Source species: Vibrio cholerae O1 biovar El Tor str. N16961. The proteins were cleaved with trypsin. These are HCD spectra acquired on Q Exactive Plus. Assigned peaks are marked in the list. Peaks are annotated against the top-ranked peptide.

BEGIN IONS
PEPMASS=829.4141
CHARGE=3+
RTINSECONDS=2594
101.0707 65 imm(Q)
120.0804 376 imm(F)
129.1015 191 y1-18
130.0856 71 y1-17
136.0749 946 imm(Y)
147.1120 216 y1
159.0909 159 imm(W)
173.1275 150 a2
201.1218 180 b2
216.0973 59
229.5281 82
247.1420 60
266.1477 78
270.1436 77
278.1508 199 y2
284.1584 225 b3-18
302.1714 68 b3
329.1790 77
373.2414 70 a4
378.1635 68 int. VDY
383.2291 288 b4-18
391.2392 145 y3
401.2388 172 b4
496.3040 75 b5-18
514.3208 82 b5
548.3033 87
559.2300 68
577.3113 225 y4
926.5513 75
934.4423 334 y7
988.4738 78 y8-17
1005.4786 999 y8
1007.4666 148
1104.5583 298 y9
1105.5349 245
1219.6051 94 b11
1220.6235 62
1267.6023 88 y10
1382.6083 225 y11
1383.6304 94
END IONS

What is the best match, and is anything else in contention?
- LSTVIFSEQVDYVANNEWLMK (confidence 0.99)